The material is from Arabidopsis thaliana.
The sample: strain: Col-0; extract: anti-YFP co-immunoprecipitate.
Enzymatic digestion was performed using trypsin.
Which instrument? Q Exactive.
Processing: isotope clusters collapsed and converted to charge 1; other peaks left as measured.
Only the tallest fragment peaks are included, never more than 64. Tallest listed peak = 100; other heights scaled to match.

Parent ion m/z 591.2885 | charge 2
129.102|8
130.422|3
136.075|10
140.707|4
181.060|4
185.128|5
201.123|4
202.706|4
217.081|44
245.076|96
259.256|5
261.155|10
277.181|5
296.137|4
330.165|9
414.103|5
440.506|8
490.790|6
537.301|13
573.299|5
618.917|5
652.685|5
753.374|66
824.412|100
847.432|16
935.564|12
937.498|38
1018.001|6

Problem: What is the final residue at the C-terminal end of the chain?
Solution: Lysine (K).

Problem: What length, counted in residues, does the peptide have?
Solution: It has 10 residues.

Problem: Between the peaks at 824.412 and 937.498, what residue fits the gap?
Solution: Delta = 113.086; match: leucine or isoleucine (L/I) (residue mass 113.084).

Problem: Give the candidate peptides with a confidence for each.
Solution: DELASELYNK
Confidence: very high, 99%
Also possible: none in contention

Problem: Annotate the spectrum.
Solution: 261.155 (y_2); 537.301 (y_4); 753.374 (y_6); 824.412 (y_7); 937.498 (y_8); 245.076 (b_2); 129.102 (y_1-H2O); 217.081 (a_2); 330.165 (a_3); 185.128 (int. LA); 136.075 (Y immonium)

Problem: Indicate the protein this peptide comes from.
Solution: Exocyst complex component SEC5A (SEC5A, Q8S3U9), residues 804 to 813 (other genes whose proteins hold it: 7).

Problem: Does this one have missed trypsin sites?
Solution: No.